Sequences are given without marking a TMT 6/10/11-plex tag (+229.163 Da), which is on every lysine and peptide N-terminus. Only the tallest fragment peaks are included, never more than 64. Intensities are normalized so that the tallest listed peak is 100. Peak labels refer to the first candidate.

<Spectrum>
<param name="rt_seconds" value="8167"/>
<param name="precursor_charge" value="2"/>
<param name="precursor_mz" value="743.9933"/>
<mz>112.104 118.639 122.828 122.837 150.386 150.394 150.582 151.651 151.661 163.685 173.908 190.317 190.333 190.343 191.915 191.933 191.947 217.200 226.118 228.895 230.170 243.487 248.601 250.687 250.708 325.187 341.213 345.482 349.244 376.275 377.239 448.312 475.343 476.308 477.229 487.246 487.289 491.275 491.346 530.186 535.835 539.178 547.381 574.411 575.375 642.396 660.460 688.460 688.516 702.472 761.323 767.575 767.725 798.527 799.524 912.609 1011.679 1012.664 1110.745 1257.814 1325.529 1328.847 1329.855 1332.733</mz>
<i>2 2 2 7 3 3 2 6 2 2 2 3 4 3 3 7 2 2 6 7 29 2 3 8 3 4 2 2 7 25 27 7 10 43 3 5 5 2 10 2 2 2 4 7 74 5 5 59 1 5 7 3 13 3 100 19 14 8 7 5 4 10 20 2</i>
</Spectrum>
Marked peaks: [(376.275, "y1"), (475.343, "y2"), (574.411, "y3"), (702.472, "y4"), (799.524, "y5"), (912.609, "y6"), (1011.679, "y7"), (1110.745, "y8"), (377.239, "b1"), (476.308, "b2"), (575.375, "b3"), (688.460, "b4"), (349.244, "a1"), (448.312, "a2"), (547.381, "a3"), (660.460, "a4"), (226.118, "internal-PQ"), (325.187, "internal-PQV"), (230.170, "whole tag")]
Sequence: FVVIPQVVK
Match confidence: 0.99
Next best: none in contention
Theoretical neutral mass: 1485.9689 Da
Mass error: +2.1 ppm
Backbone bonds with an ion: 8 of 8
Protein: Amino acid ABC transporter permease (BWR10_06020, A0A0E3CLC9)
Position in protein: 136-144
Taxon: Lacticaseibacillus rhamnosus
Neutral mass: 1485.972 Da
Residues the ladder does not order: none

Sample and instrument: The sample was sourced from Lacticaseibacillus rhamnosus. Conditions of this sample: strain: BS-Pro-8 (KCTC 15876BP); material: bacterial vesicles (extracellular vesicles and cell-derived vesicles, pooled); method: TMT 6-plex, nano-LC C18, Orbitrap Exploris 480; tmt channels: extracellular vesicles and cell-derived vesicles. Protease for the digest: trypsin. Tandem mass spectra were obtained by HCD.